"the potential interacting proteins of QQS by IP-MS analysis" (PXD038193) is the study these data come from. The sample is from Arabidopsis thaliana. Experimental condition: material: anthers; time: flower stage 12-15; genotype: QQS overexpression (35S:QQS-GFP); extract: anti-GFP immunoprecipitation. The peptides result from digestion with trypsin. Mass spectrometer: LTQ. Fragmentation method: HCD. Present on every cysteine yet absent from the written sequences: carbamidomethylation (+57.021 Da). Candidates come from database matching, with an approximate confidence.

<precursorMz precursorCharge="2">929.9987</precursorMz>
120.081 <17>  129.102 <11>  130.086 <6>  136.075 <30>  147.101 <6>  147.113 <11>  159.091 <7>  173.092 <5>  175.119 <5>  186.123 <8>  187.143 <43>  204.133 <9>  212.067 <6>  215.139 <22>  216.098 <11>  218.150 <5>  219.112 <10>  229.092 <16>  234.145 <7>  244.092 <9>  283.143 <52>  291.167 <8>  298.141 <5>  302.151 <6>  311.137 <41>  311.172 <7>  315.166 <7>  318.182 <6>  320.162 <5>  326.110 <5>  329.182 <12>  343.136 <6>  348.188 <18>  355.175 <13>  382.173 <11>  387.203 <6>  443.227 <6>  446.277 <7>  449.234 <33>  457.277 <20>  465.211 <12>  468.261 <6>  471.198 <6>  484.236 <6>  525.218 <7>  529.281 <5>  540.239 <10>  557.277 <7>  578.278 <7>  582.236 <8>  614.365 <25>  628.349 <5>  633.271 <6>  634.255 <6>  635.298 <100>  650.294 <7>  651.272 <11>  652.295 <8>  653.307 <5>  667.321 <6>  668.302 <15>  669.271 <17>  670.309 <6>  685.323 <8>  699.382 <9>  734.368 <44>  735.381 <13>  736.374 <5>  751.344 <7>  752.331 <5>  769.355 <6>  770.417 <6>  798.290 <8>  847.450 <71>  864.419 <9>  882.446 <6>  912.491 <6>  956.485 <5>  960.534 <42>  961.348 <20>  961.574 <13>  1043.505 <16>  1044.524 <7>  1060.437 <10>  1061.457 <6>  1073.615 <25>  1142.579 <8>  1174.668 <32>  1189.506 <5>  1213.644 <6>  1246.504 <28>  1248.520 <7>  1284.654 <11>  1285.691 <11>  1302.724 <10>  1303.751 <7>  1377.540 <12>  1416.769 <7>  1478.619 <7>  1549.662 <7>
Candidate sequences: {"TLNNNQTLILVGETGSGK": "confident"}
Molecular formula: C78H135N23O29
Calculated mass: 1857.9796 Da
Explained intensity: 47%
Cleavages seen: 16 of 17
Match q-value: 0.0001
Observed mass: 1857.983 Da
Residues whose order the peaks leave open: T1-L2
Fragment annotation: 129.102 y1-18; 130.086 y1-17; 147.113 y1; 186.123 y2-18; 187.143 a2; 204.133 y2; 215.139 b2; 229.092 internal NN; 291.167 y3; 311.172 b3-18; 329.182 b3; 343.136 internal NNN; 348.188 y4; 443.227 b4; 449.234 y5; 471.198 internal NNNQ; 540.239 b5-17; 578.278 y6; 635.298 y7; 667.321 b6-18; 668.302 b6-17; 685.323 b6; 734.368 y8; 769.355 b7-17; 847.450 y9; 960.534 y10; 1073.615 y11; 1174.668 y12; 1285.691 y13-17; 1302.724 y13; 1416.769 y14
Probable second peptide in the scan: FAVASVAAVSADAGGGAPAAAK [z=2] - 218.150 y2; 219.112 b2; 318.182 b3; 457.277 y5; 699.382 y9; 770.417 y10; 956.485 y12; 1043.505 y13; 1142.579 y14; 1284.654 y16